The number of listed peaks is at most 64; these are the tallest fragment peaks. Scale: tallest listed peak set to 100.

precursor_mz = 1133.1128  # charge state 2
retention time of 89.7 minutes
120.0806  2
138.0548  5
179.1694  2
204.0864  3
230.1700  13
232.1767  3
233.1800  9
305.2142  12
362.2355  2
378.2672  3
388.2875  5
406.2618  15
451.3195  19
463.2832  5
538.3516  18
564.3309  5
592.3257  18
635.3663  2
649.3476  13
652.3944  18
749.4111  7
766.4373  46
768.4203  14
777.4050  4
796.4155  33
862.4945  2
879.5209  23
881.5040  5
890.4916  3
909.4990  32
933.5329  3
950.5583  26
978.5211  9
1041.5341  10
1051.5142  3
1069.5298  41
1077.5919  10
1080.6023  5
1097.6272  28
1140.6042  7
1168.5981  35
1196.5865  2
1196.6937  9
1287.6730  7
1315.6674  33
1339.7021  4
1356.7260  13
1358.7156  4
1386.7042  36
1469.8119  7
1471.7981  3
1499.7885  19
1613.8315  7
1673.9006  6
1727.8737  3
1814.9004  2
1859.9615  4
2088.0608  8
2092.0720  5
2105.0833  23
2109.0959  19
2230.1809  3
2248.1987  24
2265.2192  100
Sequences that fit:
1. (+304.21)-TGEGFLC(+57.02)VFAINNSK(+304.21) (prob. 99%)
Modifications: a TMTpro tag on the N-terminus, carbamidomethylation on C7 and a TMTpro tag on K15
Calculated monoisotopic mass: 2264.2120 Da
Cleavages seen: 14 of 14
Protein match: GTPase NRas (Nras, Q04970)
Organism: Rattus norvegicus
Neutral mass: 2264.211 Da
Stretches of unproven order: none
Matched peaks: 120.0806 (Imm-F), 305.2142 (cleaved tag), 378.2672 (a1), 406.2618 (b1), 451.3195 (y1), 463.2832 (b2), 538.3516 (y2), 564.3309 (a3), 592.3257 (b3), 635.3663 (y3-NH3), 649.3476 (b4), 652.3944 (y3), 749.4111 (y4-NH3), 766.4373 (y4), 768.4203 (a5), 796.4155 (b5), 862.4945 (y5-NH3), 879.5209 (y5), 881.5040 (a6), 909.4990 (b6), 933.5329 (y6-NH3), 950.5583 (y6), 1041.5341 (a7), 1051.5142 (b7-H2O), 1069.5298 (b7), 1080.6023 (y7-NH3), 1097.6272 (y7), 1140.6042 (a8), 1168.5981 (b8), 1196.6937 (y8), 1287.6730 (a9), 1315.6674 (b9), 1339.7021 (y9-NH3), 1356.7260 (y9), 1358.7156 (a10), 1386.7042 (b10), 1469.8119 (y10), 1471.7981 (a11), 1499.7885 (b11), 1613.8315 (b12), 1673.9006 (y12), 1727.8737 (b13), 1814.9004 (b14), 1859.9615 (y14), 2265.2192 (p)

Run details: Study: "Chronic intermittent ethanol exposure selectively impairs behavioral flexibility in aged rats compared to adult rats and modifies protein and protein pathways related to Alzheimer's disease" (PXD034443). The origin of the sample is Rattus norvegicus. Recorded for this sample: material: hippocampus; time: aged (70 weeks old at start); tmt mix: ethanol gavage and water gavage rats; fraction: 16. Digestion: trypsin. Spectra were acquired on Q Exactive HF.